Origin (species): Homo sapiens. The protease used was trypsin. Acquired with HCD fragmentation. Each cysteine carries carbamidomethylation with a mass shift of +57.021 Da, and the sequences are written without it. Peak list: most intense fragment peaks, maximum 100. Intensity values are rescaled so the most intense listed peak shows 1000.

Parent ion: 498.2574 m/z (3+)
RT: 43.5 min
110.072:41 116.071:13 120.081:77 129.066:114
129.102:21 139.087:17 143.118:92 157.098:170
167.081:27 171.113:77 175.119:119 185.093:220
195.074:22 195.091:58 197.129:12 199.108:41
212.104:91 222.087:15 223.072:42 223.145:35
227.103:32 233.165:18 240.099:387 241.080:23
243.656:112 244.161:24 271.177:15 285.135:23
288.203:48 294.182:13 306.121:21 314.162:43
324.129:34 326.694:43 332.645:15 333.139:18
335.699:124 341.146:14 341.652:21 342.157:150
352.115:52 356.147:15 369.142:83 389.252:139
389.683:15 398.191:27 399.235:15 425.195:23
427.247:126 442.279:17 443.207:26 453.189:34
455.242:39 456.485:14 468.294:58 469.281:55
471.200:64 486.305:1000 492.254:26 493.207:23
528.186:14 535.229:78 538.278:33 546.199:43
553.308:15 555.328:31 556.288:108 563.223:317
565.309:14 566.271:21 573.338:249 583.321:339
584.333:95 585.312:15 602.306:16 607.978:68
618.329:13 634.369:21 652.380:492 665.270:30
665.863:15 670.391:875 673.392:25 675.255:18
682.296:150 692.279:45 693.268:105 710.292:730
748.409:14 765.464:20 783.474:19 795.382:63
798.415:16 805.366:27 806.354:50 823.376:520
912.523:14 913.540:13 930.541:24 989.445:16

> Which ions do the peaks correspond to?
y1 = 175.119; y2 = 288.203; y3 = 389.252; y4 = 486.305; y4(2+) = 243.656; y5 = 573.338; y6 = 670.391; y6(2+) = 335.699; y7 = 783.474; y8 = 930.541; b2 = 240.099; b3 = 369.142; b5 = 563.223; b6 = 710.292; b7 = 823.376; y2-NH3 = 271.177; y4-H2O = 468.294; y4-NH3 = 469.281; y5-H2O = 555.328; y6-H2O = 652.380; y6-H2O(2+) = 326.694; y7-H2O = 765.464; y11-H2O(2+) = 618.329; b2-H2O = 222.087; b2-NH3 = 223.072; b3-NH3 = 352.115; b5-NH3 = 546.199; b6-H2O = 692.279; b6-NH3 = 693.268; b7-H2O = 805.366; b7-NH3 = 806.354; b9-H2O = 989.445; a2 = 212.104; a3 = 341.146; a5 = 535.229; a6 = 682.296; a7 = 795.382; parent-H2O(3+) = 492.254; int. PS-CO = 157.098; int. PS-H2O = 167.081; int. PT-CO = 171.113; int. PS = 185.093; int. PT = 199.108; int. HF = 285.135; int. EGH-H2O = 306.121; int. EGH = 324.129; int. GHF = 342.157; int. GHFL = 455.242; int. EGHF = 471.200; H immonium = 110.072; F immonium = 120.081

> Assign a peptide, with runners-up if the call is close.
[Gln->pyro-Glu]-QQEGHFLPSPTLR, secure, 99%

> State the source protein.
Pleckstrin homology domain-containing family G member 7 (PLEKHG7, Q6ZR37), residues 152 to 164.